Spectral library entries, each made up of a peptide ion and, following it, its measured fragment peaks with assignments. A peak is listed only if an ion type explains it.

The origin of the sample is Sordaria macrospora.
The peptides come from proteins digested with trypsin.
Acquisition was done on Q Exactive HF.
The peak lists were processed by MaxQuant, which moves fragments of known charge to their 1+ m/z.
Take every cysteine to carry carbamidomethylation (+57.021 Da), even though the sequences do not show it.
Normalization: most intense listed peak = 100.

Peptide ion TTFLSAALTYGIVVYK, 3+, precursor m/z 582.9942
```text
129.103: 11 y1-H2O
130.086: 31 y1-NH3
136.076: 68 imm Y
143.118: 6 internal GI-CO
147.112: 16 y1
159.077: 7 internal SA
171.113: 7 internal GI
175.107: 23 a2
185.092: 11 b2-H2O
185.164: 17 internal IV-CO
201.124: 9 internal LS
203.102: 18 b2
213.160: 9 internal IV
221.129: 5 internal TF-CO
230.114: 8 internal SAA
233.165: 14 internal FL-CO
249.124: 5 internal TF
261.160: 8 internal FL
270.181: 25 internal GIV
310.176: 52 y2
322.140: 5 internal TYG
332.160: 21 b3-H2O
334.176: 9 internal YGI
343.199: 5 internal LSAA
350.171: 9 b3
369.249: 12 internal GIVV
409.243: 32 y3
419.230: 5 internal FLSA
433.247: 15 internal YGIV
508.315: 28 y4
603.315: 13 b6-H2O
621.401: 9 y5
674.353: 21 b7-H2O
678.419: 100 y6
692.363: 11 b7
787.431: 4 b8-H2O
841.484: 62 y7
942.531: 44 y8
1055.612: 6 y9
1108.628: 5 y10-H2O
```
Estimated confidence: high

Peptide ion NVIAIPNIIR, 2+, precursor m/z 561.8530
```text
86.097: 50 imm L/I
157.133: 5 internal IA-CO
175.119: 15 y1
185.129: 9 internal IA
185.165: 5 internal VI-CO
186.124: 100 a2
212.102: 4 internal PN
213.160: 3 internal VI
214.119: 55 b2
306.695: 7 y5++
310.174: 3 b3-NH3
325.186: 6 internal IPN
327.203: 27 b3
398.240: 16 b4
438.272: 3 internal IPNI
595.362: 7 y5-NH3
612.384: 78 y5
725.468: 22 y6
796.507: 83 y7
909.589: 92 y8
```
Estimated confidence: high

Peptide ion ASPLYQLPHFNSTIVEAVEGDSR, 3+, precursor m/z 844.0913
```text
175.119: 13 y1
183.149: 29 internal PL-CO
201.124: 17 internal VE-CO
211.144: 26 internal PL
229.118: 10 internal VE
235.119: 11 internal PH
238.120: 11 b3-H2O
256.129: 10 b3
262.151: 50 y2
292.130: 10 internal YQ
298.177: 15 internal SPL
369.216: 18 b4
374.208: 12 internal PLY
434.201: 21 y4
502.268: 12 internal PLYQ
563.242: 40 y5
662.311: 29 y6
733.348: 57 y7
862.391: 76 y8
961.459: 79 y9
1074.549: 19 y10
1175.588: 12 y11
1262.635: 22 y12
1376.658: 17 y13
1523.729: 10 y14
1660.796: 25 y15
1757.845: 100 y16
1870.926: 22 y17
1980.974: 25 y18-H2O
1998.999: 12 y18
2162.070: 76 y19
2275.121: 25 y20
```
Estimated confidence: high